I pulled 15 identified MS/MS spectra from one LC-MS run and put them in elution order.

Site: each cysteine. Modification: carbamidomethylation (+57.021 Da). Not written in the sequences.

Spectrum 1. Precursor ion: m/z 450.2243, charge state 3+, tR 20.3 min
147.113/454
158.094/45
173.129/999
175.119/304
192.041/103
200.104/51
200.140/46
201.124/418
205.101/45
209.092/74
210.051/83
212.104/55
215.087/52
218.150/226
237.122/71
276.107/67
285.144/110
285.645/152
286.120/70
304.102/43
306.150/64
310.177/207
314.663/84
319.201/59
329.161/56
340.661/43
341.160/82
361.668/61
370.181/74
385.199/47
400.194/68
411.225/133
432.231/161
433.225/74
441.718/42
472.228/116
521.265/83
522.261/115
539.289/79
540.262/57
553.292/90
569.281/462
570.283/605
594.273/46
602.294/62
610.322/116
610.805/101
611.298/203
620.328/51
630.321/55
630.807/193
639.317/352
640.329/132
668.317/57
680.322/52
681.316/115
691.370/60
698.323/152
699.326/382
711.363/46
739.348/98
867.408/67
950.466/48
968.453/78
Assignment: AGDRPNQAQTYK (high, 99%)
Mods: none | Elemental formula: C56H89N19O20 | Monoisotopic mass: 1347.6531 Da | Share of listed intensity explained: 26% | Backbone bonds with an ion: 10 of 11 | Protein: Ras oncogene (Bras2, Q5CCJ5) | Observed mass: 1347.651 Da
Fragment ions:
y1: 147.11
b6^2: 306.15
y2: 310.18
b7-NH3^2: 361.67
b7^2: 370.18
b4: 400.19
y3: 411.23
y4-NH3: 522.26
y4: 539.29
y9^2: 553.29
y10-NH3^2: 602.29
y5: 610.32
y10^2: 610.81
y11-NH3^2: 630.81
y11^2: 639.32
b7: 739.35

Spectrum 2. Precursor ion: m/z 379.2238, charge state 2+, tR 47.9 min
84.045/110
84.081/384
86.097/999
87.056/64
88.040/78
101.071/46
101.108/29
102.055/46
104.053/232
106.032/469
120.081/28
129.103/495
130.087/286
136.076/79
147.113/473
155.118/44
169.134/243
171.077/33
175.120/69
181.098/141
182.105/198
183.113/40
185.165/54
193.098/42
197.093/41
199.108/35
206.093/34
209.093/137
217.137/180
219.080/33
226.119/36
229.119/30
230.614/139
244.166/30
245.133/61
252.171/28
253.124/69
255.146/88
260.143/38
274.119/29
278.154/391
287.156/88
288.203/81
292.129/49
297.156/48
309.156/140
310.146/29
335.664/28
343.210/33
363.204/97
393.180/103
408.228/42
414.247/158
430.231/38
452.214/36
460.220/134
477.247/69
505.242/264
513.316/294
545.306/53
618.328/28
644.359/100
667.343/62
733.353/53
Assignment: LMVAAPR (fairly high, 95%)
Mods: none | Elemental formula: C33H60N10O8S | Monoisotopic mass: 756.4316 Da | Share of listed intensity explained: 27% | Backbone bonds with an ion: 5 of 6 | Protein: Fatty acid synthase (A0A8R2R2F9) | Observed mass: 756.433 Da
Fragment ions:
imm. L/I: 86.10
imm. M: 104.05
y1: 175.12
a2: 217.14
b2: 245.13
y2-NH3: 255.15
y3: 343.21
y4: 414.25
y5: 513.32
y6: 644.36

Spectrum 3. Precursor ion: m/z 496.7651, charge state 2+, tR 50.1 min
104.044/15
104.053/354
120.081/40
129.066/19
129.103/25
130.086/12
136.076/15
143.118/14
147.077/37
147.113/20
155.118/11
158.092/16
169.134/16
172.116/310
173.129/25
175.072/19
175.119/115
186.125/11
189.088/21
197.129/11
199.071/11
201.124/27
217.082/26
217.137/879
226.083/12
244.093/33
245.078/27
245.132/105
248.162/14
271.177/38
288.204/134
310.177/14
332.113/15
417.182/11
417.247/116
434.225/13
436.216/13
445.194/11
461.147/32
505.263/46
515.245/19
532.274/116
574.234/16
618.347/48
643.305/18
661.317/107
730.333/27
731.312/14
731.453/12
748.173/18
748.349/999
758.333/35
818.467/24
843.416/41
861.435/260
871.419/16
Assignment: SSSLLADATK (fairly high, 90%)
Mods: none | Elemental formula: C41H73N11O17 | Monoisotopic mass: 991.5186 Da | Share of listed intensity explained: 7% | Backbone bonds with an ion: 6 of 9 | Protein: Laminin subunit alpha (A0A8R2LYW9) | Observed mass: 991.516 Da
Fragment ions:
y1-H2O: 129.10
y1-NH3: 130.09
a2: 147.08
y1: 147.11
b2: 175.07
b3-H2O: 244.09
y2: 248.16
y4: 434.23
y5: 505.26
y6: 618.35
y8: 818.47
Probable co-eluting peptide: MLSEDELR (2+), giving y1 175.12, b2 245.13, y2 288.20, y3 417.25, y4 532.27, y5 661.32, y6 748.35, y7 861.44

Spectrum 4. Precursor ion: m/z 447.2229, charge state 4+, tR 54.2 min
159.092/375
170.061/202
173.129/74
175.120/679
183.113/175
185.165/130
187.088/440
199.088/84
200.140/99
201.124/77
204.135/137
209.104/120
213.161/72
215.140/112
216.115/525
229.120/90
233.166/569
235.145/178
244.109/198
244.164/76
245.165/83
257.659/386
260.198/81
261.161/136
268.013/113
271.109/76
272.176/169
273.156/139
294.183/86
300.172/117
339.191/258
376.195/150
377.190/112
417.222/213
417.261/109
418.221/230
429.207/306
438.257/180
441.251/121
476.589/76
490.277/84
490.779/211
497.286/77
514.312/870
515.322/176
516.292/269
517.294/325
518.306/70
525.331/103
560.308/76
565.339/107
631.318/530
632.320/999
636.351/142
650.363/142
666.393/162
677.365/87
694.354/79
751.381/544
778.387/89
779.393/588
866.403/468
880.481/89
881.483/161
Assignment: GWDGPRPLDDYPNKR (fairly high, 90%)
Mods: none | Elemental formula: C79H116N24O24 | Monoisotopic mass: 1784.8594 Da | Share of listed intensity explained: 26% | Backbone bonds with an ion: 6 of 14 | Observed mass: 1784.862 Da
Fragment ions:
imm. W: 159.09
y1: 175.12
a2: 216.12
b2: 244.11
y4^2: 257.66
y5^2: 339.19
y3: 417.26
y12^3: 476.59
y4-NH3: 497.29
y4: 514.31
internal-PRPLDD: 694.35

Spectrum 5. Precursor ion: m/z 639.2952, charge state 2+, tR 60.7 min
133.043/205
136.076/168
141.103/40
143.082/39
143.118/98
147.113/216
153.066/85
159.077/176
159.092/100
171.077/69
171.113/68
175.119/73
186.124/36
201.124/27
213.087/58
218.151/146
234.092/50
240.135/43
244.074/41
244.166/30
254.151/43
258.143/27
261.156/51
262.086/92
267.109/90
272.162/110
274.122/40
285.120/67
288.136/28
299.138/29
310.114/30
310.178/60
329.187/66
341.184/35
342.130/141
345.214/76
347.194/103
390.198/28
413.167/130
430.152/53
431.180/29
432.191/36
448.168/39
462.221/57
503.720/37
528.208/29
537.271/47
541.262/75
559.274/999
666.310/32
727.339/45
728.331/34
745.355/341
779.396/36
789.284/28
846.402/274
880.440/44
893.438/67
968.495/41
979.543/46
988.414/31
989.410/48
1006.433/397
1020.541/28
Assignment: TGICTWPDEAK (high, 99%)
Mods: only the fixed ones | Elemental formula: C55H84N14O19S | Monoisotopic mass: 1276.5758 Da | Share of listed intensity explained: 76% | Backbone bonds with an ion: 9 of 10 | Protein: Chitin-binding type-2 domain-containing protein (A0A8R2ARX6) | Observed mass: 1276.576 Da
Fragment ions:
imm. C(cam): 133.04
internal-GI-CO: 143.12
y1: 147.11
b2: 159.08
imm. W: 159.09
internal-GI: 171.11
y2-NH3: 201.12
internal-PD: 213.09
y2: 218.15
internal-CT-CO: 234.09
internal-CT-H2O: 244.07
a3: 244.17
b3-H2O: 254.15
internal-CT: 262.09
b3: 272.16
internal-IC: 274.12
internal-TW: 288.14
y3-H2O: 329.19
internal-PDE: 342.13
y3: 347.19
internal-PDEA: 413.17
internal-CTW-H2O: 430.15
b4: 432.19
internal-CTW: 448.17
y4: 462.22
y8^2: 503.72
internal-WPDE: 528.21
y5-H2O: 541.26
y5: 559.27
y6-H2O: 727.34
y6-NH3: 728.33
y6: 745.36
y7: 846.40
y8-H2O: 988.41
y8-NH3: 989.41
y8: 1006.43

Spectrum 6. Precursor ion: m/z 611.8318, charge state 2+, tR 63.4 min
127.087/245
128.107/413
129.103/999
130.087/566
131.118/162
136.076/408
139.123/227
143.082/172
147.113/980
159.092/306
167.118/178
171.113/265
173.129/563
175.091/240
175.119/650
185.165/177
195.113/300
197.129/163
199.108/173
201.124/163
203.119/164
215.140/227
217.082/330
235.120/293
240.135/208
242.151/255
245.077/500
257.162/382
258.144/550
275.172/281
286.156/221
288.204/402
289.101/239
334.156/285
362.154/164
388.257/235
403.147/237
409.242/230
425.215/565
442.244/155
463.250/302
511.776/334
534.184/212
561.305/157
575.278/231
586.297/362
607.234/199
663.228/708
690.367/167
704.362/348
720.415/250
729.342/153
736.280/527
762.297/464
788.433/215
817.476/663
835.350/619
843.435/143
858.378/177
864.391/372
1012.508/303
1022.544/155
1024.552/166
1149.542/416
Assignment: TVPHVNELWK (high, 98%)
Mods: none | Elemental formula: C57H87N15O15 | Monoisotopic mass: 1221.6506 Da | Share of listed intensity explained: 23% | Backbone bonds with an ion: 5 of 9 | Protein: malate synthase (A0A8R2CA56) | Observed mass: 1221.649 Da
Fragment ions:
y1-H2O: 129.10
y1-NH3: 130.09
y1: 147.11
imm. W: 159.09
a2: 173.13
b2: 201.12
y7^2: 463.25
y8^2: 511.78
y9^2: 561.31
y6: 788.43
y8: 1022.54

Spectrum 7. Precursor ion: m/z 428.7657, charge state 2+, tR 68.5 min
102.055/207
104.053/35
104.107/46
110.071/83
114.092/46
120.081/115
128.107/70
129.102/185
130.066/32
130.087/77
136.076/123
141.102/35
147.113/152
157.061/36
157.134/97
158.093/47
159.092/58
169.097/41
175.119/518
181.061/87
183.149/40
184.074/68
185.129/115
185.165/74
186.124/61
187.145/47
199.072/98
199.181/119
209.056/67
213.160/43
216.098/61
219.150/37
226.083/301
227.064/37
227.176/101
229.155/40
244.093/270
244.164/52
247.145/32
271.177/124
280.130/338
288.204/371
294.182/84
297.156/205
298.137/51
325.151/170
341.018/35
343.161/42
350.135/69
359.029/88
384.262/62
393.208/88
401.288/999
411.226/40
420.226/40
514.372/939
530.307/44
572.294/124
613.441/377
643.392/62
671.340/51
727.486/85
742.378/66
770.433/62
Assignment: ENVLLIR (high, 99%)
Mods: none | Elemental formula: C38H69N11O11 | Monoisotopic mass: 855.5178 Da | Share of listed intensity explained: 59% | Backbone bonds with an ion: 6 of 6 | Observed mass: 855.517 Da
Fragment ions:
a1: 102.06
y1-NH3: 158.09
y1: 175.12
internal-VL-CO: 185.17
internal-LL-CO: 199.18
internal-VL: 213.16
a2: 216.10
b2-H2O: 226.08
b2-NH3: 227.06
internal-LL: 227.18
b2: 244.09
y2-NH3: 271.18
y2: 288.20
b3-H2O: 325.15
b3: 343.16
y3-NH3: 384.26
y3: 401.29
y4: 514.37
y5: 613.44
y6: 727.49

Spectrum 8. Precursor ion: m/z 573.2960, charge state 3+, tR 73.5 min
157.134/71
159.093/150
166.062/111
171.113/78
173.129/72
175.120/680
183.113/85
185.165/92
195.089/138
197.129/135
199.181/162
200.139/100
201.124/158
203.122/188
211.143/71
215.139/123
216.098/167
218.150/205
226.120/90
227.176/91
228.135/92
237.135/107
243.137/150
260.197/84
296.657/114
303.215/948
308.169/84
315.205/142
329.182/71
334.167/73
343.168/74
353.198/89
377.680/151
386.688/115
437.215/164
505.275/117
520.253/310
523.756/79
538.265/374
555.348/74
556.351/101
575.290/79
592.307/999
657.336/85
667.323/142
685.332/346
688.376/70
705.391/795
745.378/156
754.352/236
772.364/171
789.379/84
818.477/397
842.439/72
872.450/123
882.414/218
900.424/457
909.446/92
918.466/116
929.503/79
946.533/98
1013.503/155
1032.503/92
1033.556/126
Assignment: HGLETFSQLISSDKR (fairly high, 90%)
Mods: none | Elemental formula: C74H120N22O25 | Monoisotopic mass: 1716.8795 Da | Share of listed intensity explained: 76% | Backbone bonds with an ion: 12 of 14 | Observed mass: 1716.866 Da
Fragment ions:
internal-GL: 171.11
internal-IS-CO: 173.13
y1: 175.12
internal-IS-H2O: 183.11
b2: 195.09
internal-LI-CO: 199.18
internal-IS: 201.12
internal-LE-CO: 215.14
internal-SQ: 216.10
internal-LI: 227.18
internal-LE: 243.14
y5^2: 296.66
y2: 303.22
b3: 308.17
internal-SQL: 329.18
b6-H2O^2: 334.17
b6^2: 343.17
y6^2: 353.20
b7-H2O^2: 377.68
b7^2: 386.69
b4: 437.22
y4: 505.28
b5-H2O: 520.25
b5: 538.27
y5: 592.31
a6: 657.34
b6-H2O: 667.32
b6: 685.33
y6: 705.39
b7-H2O: 754.35
b7: 772.36
y7: 818.48
b8-H2O: 882.41
b8: 900.42
y8-NH3: 929.50
y8: 946.53
b9: 1013.50
y9: 1033.56

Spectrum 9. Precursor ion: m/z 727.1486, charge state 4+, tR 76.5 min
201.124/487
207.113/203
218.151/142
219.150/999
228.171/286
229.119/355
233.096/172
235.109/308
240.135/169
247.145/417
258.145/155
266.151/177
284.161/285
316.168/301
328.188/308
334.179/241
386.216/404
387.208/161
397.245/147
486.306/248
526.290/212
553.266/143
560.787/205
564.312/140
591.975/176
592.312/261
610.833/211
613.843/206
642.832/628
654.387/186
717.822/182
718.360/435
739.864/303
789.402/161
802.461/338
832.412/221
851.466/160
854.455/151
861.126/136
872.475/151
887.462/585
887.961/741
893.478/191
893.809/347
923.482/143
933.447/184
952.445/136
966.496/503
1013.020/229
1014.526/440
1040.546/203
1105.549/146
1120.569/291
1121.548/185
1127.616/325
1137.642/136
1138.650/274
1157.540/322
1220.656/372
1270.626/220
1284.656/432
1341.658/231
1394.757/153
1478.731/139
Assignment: VKPSVLEKPEQSSLVPM(ox)THGFIVPGGR (fairly high, 90%)
Mods: oxidation on M17 | Elemental formula: C130H213N35O38S | Monoisotopic mass: 2904.5531 Da | Share of listed intensity explained: 21% | Backbone bonds with an ion: 6 of 26 | Protein: Trehalase (P32358) | Observed mass: 2904.565 Da
Fragment ions:
b2: 228.17
y4: 386.22
y12-CH4SO^2: 610.83
y12^2: 642.83
y8: 802.46
y24^3: 861.13
y25^3: 893.48
y25^3 13C: 893.81
y19^2: 1013.02
y12-CH4SO: 1220.66
y12: 1284.66
y26-H2O^2: 1394.76

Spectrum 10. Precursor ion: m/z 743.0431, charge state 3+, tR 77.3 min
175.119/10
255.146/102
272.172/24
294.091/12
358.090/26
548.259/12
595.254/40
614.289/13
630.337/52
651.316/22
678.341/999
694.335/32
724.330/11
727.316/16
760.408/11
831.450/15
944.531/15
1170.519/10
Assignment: RVQDDPDSADALLAAHTLYR (fairly high, 90%)
Mods: none | Elemental formula: C95H151N29O33 | Monoisotopic mass: 2226.1029 Da | Share of listed intensity explained: 5% | Backbone bonds with an ion: 5 of 19 | Protein: Endoplasmin-like protein (101743498, H9U396) | Observed mass: 2226.107 Da
Fragment ions:
y1: 175.12
b5: 614.29
y6: 760.41
y7: 831.45
y8: 944.53

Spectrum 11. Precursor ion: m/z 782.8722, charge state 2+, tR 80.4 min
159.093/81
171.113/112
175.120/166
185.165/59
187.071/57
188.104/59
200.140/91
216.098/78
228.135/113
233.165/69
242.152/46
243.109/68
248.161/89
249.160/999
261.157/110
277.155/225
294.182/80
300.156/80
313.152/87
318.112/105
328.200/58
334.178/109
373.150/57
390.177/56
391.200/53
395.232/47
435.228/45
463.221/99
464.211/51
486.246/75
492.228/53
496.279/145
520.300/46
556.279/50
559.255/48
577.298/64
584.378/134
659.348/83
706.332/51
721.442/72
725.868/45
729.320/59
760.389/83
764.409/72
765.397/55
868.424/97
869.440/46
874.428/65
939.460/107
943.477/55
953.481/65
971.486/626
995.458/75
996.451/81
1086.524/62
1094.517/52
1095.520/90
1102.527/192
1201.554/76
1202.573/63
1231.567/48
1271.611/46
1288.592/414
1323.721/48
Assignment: YIGEMPNTYTFTK (high, 99%)
Mods: none | Elemental formula: C72H105N15O22S | Monoisotopic mass: 1563.7279 Da | Share of listed intensity explained: 59% | Backbone bonds with an ion: 10 of 12 | Protein: Fatty acyl-CoA reductase (A0A8R1WMQ3) | Observed mass: 1563.730 Da
Fragment ions:
internal-IG: 171.11
internal-GE: 187.07
internal-NT-CO: 188.10
internal-NT: 216.10
y2: 248.16
a2: 249.16
b2: 277.16
internal-IGE: 300.16
internal-PNT: 313.15
internal-GEM: 318.11
b3: 334.18
y3: 395.23
a4: 435.23
b4: 463.22
y8^2: 486.25
y4: 496.28
y5: 659.35
y6: 760.39
y7: 874.43
y8-H2O: 953.48
y8: 971.49
y9: 1102.53
y10: 1231.57
y11: 1288.59

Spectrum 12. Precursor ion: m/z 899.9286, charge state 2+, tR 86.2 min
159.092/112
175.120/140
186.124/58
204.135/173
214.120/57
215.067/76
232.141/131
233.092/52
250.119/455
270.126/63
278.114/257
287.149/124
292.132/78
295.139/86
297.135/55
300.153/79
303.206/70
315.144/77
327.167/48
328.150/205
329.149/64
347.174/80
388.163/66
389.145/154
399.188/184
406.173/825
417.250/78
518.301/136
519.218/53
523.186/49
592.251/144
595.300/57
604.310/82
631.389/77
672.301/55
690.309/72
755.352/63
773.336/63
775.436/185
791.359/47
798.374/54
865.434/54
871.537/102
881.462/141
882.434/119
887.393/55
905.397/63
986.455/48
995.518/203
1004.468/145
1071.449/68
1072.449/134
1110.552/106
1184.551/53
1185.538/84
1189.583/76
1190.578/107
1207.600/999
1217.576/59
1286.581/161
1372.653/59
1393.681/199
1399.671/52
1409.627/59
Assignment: NYQWPDGYGSLTNVGK (high, 99%)
Mods: none | Elemental formula: C81H115N21O26 | Monoisotopic mass: 1797.8322 Da | Share of listed intensity explained: 59% | Backbone bonds with an ion: 11 of 15 | Protein: Lysosomal acid phosphatase (A0A8R1WHA6) | Observed mass: 1797.843 Da
Fragment ions:
imm. W: 159.09
y2-H2O: 186.12
y2: 204.14
internal-NV: 214.12
a2: 250.12
b2: 278.11
internal-YQ: 292.13
y3: 303.21
internal-QW: 315.14
b3-H2O: 388.16
b3-NH3: 389.15
b3: 406.17
y4: 417.25
y5: 518.30
b4: 592.25
y12-H2O^2: 595.30
y12^2: 604.31
y6: 631.39
y8: 775.44
y10: 995.52
y11: 1110.55
y12-H2O: 1189.58
y12-NH3: 1190.58
y12: 1207.60
y13: 1393.68

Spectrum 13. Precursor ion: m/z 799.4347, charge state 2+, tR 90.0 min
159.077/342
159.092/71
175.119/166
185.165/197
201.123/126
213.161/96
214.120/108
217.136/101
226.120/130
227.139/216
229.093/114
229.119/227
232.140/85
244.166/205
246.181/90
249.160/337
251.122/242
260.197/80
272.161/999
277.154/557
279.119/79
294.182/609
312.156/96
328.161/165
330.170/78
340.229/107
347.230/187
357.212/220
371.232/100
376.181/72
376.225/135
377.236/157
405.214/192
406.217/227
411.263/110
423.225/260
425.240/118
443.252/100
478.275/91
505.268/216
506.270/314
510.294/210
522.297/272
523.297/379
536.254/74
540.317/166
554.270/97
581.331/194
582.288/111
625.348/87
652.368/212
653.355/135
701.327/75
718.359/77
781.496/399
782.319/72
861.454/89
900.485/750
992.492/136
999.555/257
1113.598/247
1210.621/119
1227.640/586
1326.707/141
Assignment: SALVNNVTFAAYTVK (high, 99%)
Mods: none | Elemental formula: C73H116N18O22 | Monoisotopic mass: 1596.8512 Da | Share of listed intensity explained: 38% | Backbone bonds with an ion: 11 of 14 | Protein: DICER-2 (Dicer-2, D7UT11) | Observed mass: 1596.855 Da
Fragment ions:
b2: 159.08
a3: 244.17
y2: 246.18
b3: 272.16
internal-VNN: 328.16
y3: 347.23
b4: 371.23
y4: 510.29
y5: 581.33
b6-NH3: 582.29
y6: 652.37
y8: 900.49
y9: 999.56
y10: 1113.60
y11-NH3: 1210.62
y11: 1227.64
y12: 1326.71

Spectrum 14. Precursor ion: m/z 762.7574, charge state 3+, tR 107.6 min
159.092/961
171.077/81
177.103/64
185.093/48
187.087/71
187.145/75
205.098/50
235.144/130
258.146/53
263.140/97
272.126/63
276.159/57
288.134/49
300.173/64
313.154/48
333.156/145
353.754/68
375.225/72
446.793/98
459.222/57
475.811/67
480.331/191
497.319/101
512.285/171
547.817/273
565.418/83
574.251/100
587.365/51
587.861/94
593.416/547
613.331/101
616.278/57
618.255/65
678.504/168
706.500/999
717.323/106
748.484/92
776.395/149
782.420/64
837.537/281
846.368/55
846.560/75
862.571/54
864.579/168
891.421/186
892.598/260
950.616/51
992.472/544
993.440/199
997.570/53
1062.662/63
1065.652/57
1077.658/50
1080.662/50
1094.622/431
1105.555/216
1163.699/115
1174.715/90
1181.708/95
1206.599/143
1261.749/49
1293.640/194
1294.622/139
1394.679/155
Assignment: RLPLILWTSTLTDYTHVEK (high, 99%)
Mods: none | Elemental formula: C106H168N26O30 | Monoisotopic mass: 2285.2420 Da | Share of listed intensity explained: 59% | Backbone bonds with an ion: 14 of 18 | Observed mass: 2285.250 Da
Fragment ions:
imm. W: 159.09
y2-H2O: 258.15
y2: 276.16
internal-WT: 288.13
internal-LW: 300.17
b6^2: 353.75
y3: 375.23
b7^2: 446.79
b4: 480.33
b8^2: 497.32
y4: 512.29
a5: 565.42
b5: 593.42
y5: 613.33
a6: 678.50
b6: 706.50
y6: 776.40
y7: 891.42
y8: 992.47
b9: 1080.66
y9: 1105.56
b10-H2O: 1163.70
b10: 1181.71
y10: 1206.60
y11: 1293.64
y12: 1394.68

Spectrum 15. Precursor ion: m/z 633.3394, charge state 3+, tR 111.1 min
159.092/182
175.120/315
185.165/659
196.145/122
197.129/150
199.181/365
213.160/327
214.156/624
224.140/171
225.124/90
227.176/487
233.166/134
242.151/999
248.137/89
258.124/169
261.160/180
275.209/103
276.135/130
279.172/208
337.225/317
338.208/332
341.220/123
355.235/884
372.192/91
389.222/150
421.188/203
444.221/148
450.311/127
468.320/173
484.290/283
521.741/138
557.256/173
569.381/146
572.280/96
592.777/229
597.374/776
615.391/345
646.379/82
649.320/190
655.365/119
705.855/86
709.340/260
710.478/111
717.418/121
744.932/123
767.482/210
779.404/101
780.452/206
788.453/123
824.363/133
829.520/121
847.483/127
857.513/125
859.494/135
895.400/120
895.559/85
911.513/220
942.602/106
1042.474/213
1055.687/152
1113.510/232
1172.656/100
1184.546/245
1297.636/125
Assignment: VLQFLLAAFADHQGPDR (high, 99%)
Mods: none | Elemental formula: C87H132N24O24 | Monoisotopic mass: 1896.9846 Da | Share of listed intensity explained: 30% | Backbone bonds with an ion: 13 of 16 | Observed mass: 1896.996 Da
Fragment ions:
y1: 175.12
a2: 185.17
b2: 213.16
b3: 341.22
internal-LQF: 389.22
y4: 444.22
y9^2: 521.74
y10^2: 557.26
y5: 572.28
y11^2: 592.78
y12^2: 649.32
y13^2: 705.86
y6: 709.34
b7-H2O: 767.48
y14^2: 779.40
y7: 824.36
y8: 895.40
y9: 1042.47
y10: 1113.51
y11: 1184.55
y12: 1297.64
Probable co-eluting peptide: DRVLLIGAGITLHEALAAAEELKK (4+), giving y2 275.21, b4 484.29, b5 597.37, y5 646.38, y6 717.42, y7 788.45, y8 859.49, y11 1172.66

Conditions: Derived from Bombyx mori. Recorded for this sample: material: whole animal; time: pupa, day 3 post-pupation; stage: pupa. Protein digestion was performed with trypsin. Setup: Orbitrap Exploris 480, HCD.